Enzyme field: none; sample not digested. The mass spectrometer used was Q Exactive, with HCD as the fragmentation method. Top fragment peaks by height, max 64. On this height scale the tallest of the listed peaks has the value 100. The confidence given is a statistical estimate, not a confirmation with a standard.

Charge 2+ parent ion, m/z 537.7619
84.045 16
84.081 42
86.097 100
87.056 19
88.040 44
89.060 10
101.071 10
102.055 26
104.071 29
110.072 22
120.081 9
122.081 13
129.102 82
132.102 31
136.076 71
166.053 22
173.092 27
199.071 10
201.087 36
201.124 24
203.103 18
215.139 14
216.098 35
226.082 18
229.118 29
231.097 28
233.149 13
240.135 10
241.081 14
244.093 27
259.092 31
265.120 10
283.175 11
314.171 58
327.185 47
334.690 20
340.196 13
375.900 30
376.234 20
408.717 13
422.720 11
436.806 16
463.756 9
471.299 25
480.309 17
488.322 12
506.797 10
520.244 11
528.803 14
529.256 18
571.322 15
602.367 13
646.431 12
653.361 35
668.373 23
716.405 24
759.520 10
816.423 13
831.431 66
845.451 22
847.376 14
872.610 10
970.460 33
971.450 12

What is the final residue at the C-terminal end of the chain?
Leucine or isoleucine [L/I].

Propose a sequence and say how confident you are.
NEDNNTRVL (prob. 99%)

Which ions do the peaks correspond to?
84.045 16 immonium E-H2O
84.081 42 ?
86.097 100 immonium L/I
87.056 19 a1
88.040 44 immonium D
89.060 10 ?
101.071 10 ?
102.055 26 immonium E
104.071 29 ?
110.072 22 ?
120.081 9 ?
122.081 13 ?
129.102 82 ?
132.102 31 y1
136.076 71 ?
166.053 22 ?
173.092 27 ?
199.071 10 ?
201.087 36 ?
201.124 24 ?
203.103 18 ?
215.139 14 ?
216.098 35 a2
226.082 18 b2-H2O
229.118 29 ?
231.097 28 ?
233.149 13 ?
240.135 10 ?
241.081 14 ?
244.093 27 b2
259.092 31 ?
265.120 10 ?
283.175 11 ?
314.171 58 ?
327.185 47 ?
334.690 20 ?
340.196 13 ?
375.900 30 ?
376.234 20 ?
408.717 13 ?
422.720 11 ?
436.806 16 ?
463.756 9 ?
471.299 25 ?
480.309 17 ?
488.322 12 y4
506.797 10 ?
520.244 11 ?
528.803 14 ?
529.256 18 parent-NH3++
571.322 15 ?
602.367 13 y5
646.431 12 ?
653.361 35 ?
668.373 23 ?
716.405 24 y6
759.520 10 ?
816.423 13 ?
831.431 66 y7
845.451 22 ?
847.376 14 ?
872.610 10 ?
970.460 33 ?
971.450 12 ?

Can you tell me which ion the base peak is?
m/z 86.097 is immonium L/I: the immonium ion of leucine or isoleucine.

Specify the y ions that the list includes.
y1, y4, y5, y6 and y7.

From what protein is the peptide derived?
Cleavage stimulation factor subunit 3 (CSTF3, Q12996), residues 458 to 466.